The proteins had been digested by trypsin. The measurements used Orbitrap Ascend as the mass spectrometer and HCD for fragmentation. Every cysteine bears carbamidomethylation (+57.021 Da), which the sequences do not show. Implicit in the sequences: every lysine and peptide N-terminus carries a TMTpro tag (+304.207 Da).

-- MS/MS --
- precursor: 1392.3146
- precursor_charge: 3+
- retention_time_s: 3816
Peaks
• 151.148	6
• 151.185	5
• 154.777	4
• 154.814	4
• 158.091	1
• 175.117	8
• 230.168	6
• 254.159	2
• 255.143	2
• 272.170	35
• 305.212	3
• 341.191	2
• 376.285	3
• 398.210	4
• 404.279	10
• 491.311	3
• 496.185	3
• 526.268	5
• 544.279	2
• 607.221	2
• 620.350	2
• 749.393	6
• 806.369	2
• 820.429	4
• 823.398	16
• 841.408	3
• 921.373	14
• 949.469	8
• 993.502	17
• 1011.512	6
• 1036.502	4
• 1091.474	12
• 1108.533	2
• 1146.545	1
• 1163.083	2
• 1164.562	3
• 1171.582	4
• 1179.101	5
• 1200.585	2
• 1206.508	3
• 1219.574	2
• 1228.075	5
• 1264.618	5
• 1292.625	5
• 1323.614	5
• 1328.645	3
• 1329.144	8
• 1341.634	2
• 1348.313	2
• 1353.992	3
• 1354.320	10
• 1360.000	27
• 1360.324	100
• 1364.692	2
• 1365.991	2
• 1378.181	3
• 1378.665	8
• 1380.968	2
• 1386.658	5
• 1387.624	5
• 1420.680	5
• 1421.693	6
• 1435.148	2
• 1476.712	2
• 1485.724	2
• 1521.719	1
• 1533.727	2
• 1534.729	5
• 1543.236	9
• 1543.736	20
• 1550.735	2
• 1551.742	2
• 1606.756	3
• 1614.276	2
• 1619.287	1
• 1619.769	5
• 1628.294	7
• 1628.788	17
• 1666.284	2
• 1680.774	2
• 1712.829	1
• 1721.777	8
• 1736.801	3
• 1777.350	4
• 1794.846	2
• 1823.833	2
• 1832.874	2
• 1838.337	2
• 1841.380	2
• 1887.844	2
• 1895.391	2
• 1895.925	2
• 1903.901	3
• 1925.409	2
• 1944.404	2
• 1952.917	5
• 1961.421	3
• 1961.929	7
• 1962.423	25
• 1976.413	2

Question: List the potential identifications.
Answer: VSEEAESQQQWDTSKGEQVSQNGLPAEQGS[Phospho]PR
Reliability: confident, 99%

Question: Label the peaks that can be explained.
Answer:
272.170,y(2)
993.502,y(10)-H3PO4
823.398,y(8)-H3PO4
921.373,y(8)
1091.474,y(10)
404.279,b(1)
1721.777,b(12)
949.469,b(6)
1329.144,y(22)-H3PO4^2
175.117,y(1)
749.393,b(4)
1421.693,b(20)^2
526.268,y(5)-H3PO4
1420.680,b(10)
1264.618,b(17)^2
1386.658,parent-NH3^3
1292.625,b(9)
1171.582,b(15)^2
1036.502,b(7)
820.429,b(5)
398.210,y(4)-H3PO4
376.285,a(1)
1164.562,b(8)
1378.181,b(19)^2
1328.645,b(18)^2
1606.756,b(11)
305.212,intact tag
491.311,b(2)
496.185,y(4)
341.191,y(3)-H3PO4
620.350,b(3)
607.221,y(5)-NH3
1485.724,b(21)^2
1533.727,b(22)-H2O^2
254.159,y(2)-H2O
255.143,y(2)-NH3
1476.712,b(21)-H2O^2
1146.545,b(8)-H2O
1619.287,b(24)-NH3^2
158.091,y(1)-NH3

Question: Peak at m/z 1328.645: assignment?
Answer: mz=1328.645; ion=b(18)^2; description=the first 18 residues (VSEEAESQQQWDTSKGEQ), charge 2+

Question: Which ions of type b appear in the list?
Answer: b1, b2, b3, b4, b5, b6, b7, b8, b9, b10, b11, b12, b15, b17, b18, b19, b20 and b21.

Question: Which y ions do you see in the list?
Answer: y1, y2, y4, y8 and y10.

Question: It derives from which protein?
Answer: Spectrin beta chain, non-erythrocytic 1 (SPTBN1, Q01082, Homo sapiens), residues 2109 to 2140.